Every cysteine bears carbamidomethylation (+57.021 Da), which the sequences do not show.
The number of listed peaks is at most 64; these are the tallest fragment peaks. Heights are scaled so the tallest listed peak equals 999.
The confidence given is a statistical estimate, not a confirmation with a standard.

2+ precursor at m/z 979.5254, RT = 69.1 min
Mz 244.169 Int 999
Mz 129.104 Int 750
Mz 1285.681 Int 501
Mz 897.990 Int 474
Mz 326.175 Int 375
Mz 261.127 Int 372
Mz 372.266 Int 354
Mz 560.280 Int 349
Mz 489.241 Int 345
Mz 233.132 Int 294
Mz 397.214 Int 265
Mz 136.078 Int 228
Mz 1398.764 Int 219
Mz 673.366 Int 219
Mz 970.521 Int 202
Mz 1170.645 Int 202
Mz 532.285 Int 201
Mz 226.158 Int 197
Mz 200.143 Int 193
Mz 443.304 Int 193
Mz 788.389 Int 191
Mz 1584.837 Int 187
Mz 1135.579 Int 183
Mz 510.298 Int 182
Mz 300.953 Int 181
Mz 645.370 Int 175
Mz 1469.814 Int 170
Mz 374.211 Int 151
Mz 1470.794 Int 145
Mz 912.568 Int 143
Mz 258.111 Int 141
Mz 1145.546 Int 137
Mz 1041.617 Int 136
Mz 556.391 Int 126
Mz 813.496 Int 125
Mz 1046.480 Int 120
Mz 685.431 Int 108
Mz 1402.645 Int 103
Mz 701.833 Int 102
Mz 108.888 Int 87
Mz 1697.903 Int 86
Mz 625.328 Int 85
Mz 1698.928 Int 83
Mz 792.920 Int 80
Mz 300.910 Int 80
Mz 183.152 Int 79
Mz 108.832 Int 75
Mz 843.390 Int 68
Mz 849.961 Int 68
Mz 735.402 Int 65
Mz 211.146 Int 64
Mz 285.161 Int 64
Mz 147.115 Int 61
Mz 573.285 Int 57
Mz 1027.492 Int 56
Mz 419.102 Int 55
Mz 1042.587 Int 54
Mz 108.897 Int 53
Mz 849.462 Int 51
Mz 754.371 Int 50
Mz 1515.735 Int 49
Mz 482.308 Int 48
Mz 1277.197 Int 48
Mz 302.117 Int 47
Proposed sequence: YPLDAIDEEVQELAKPK (confidence 0.99)
Mods: none
Error: +16.2 ppm
Matched intensity: 86%
Bonds covered: 16 of 16
Organism: Brochothrix thermosphacta
Precursor neutral mass: 1957.036 Da
Specificity: one end was not made by the enzyme
Order not fixed by the main ion series: none
Marked peaks: 129.104 = y(1)-H2O, 136.078 = Y immonium, 147.115 = y(1), 183.152 = internal PL-CO, 200.143 = internal AK, 211.146 = internal PL, 226.158 = y(2)-H2O, 233.132 = a(2), 244.169 = y(2), 258.111 = internal QE, 261.127 = b(2), 326.175 = internal PLD, 372.266 = y(3), 374.211 = b(3), 397.214 = internal PLDA, 443.304 = y(4), 489.241 = b(4), 510.298 = internal PLDAI, 532.285 = a(5), 556.391 = y(5), 560.280 = b(5), 625.328 = internal PLDAID, 645.370 = a(6), 673.366 = b(6), 685.431 = y(6), 735.402 = y(13) 2+, 788.389 = b(7), 792.920 = y(14) 2+, 813.496 = y(7), 849.462 = y(15) 2+, 849.961 = y(15) 2+ 13C, 897.990 = y(16) 2+, 912.568 = y(8), 970.521 = p-H2O 2+, 1041.617 = y(9), 1046.480 = b(9), 1145.546 = b(10), 1170.645 = y(10), 1285.681 = y(11), 1398.764 = y(12), 1402.645 = b(12), 1469.814 = y(13), 1515.735 = b(13), 1584.837 = y(14), 1697.903 = y(15)

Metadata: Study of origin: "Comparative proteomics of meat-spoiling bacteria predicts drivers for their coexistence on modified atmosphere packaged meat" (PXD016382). Recorded for this sample: material: bacterial cells; medium: meat simulation medium; time: exponential growth phase. Digestion of the proteins employed trypsin. Fragment spectra were generated by HCD and measured on Q Exactive HF-X.